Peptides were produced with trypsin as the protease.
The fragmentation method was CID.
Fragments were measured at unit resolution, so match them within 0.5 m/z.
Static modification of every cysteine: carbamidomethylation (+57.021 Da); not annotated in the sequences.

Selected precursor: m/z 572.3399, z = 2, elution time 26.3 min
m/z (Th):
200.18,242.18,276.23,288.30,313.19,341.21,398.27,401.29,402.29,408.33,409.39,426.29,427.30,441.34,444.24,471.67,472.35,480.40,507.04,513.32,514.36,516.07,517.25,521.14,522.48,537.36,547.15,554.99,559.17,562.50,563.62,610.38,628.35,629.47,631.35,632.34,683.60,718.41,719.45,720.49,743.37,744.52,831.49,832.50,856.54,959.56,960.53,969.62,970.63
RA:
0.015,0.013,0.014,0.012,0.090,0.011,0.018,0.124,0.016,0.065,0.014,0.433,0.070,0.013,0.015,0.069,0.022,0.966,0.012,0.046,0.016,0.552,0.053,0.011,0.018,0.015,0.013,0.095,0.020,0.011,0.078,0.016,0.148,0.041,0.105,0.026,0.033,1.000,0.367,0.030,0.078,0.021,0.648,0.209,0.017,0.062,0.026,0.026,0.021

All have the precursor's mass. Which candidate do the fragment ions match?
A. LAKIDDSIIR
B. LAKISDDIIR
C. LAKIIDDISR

B. Matched b and y ions per candidate: 12 for A, 15 for B and 9 for C.

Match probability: 0.99
Labelled peaks: y3 = 401.29; y5 = 631.35; y6 = 718.41; y7 = 831.49; y8 = 959.56; y8++ = 480.40; y9++ = 516.07; b3 = 313.19; b4 = 426.29; b5 = 513.32; b6 = 628.35; b7 = 743.37; b9 = 969.62; b4-H2O = 408.33; y3 13C = 402.29; b4 13C = 427.30; b5 13C = 514.36; b6 13C = 629.47; y5 13C = 632.34; y6 13C = 719.45; b7 13C = 744.52; y7 13C = 832.50; y8 13C = 960.53